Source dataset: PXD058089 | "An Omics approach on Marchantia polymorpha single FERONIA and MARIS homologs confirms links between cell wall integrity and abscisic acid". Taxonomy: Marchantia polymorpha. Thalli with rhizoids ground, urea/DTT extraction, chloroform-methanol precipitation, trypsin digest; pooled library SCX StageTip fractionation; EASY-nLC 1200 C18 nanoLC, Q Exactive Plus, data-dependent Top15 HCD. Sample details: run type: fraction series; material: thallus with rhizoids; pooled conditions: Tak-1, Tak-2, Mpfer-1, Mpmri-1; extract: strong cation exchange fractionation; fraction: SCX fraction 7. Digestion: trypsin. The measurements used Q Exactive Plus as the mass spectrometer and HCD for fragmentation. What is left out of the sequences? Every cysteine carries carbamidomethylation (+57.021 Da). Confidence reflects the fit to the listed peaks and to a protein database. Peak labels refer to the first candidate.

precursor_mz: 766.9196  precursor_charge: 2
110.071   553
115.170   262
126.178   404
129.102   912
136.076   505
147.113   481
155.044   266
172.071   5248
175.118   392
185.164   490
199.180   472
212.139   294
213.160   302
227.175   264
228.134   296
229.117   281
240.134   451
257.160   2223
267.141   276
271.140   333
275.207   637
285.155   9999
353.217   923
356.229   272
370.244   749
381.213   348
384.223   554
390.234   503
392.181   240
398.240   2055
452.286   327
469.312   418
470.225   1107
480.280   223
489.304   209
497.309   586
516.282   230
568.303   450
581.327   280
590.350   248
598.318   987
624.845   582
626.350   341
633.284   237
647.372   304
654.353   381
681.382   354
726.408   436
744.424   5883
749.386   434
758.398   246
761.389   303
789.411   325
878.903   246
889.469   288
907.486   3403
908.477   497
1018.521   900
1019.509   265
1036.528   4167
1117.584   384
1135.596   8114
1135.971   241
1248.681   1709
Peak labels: 129.102 y1-H2O, 136.076 immonium Y, 147.113 y1, 155.044 b2-NH3, 172.071 b2, 185.164 IV-CO internal, 199.180 LI-CO internal, 213.160 IV internal, 227.175 LI internal, 228.134 NL internal, 229.117 VE internal, 257.160 a3, 275.207 y2, 285.155 b3, 370.244 a4, 381.213 b4-NH3, 390.234 y3, 392.181 VEY internal, 398.240 b4, 469.312 a5, 470.225 PGTVD internal, 480.280 b5-NH3, 489.304 y4, 497.309 b5, 568.303 y10++, 590.350 y5, 598.318 PGTVDK internal, 624.845 y11++, 626.350 b6, 647.372 y6, 681.382 y12++, 726.408 y7-H2O, 744.424 y7, 758.398 parent-NH3++, 789.411 b7, 889.469 y8-H2O, 907.486 y8, 1018.521 y9-H2O, 1019.509 y9-NH3, 1036.528 y9, 1117.584 y10-H2O, 1135.596 y10, 1248.681 y11
Peptide call: GNLIVEYPGTVDKK
Assignment confidence: 0.99
Formula: C69H113N17O22
Calculated mass: 1531.8246 Da
Precursor error: +0.0 ppm
Intensity explained: 88%
Taxon: Marchantia polymorpha
Observed mass: 1531.825 Da
Residues the ladder does not order: G1-N2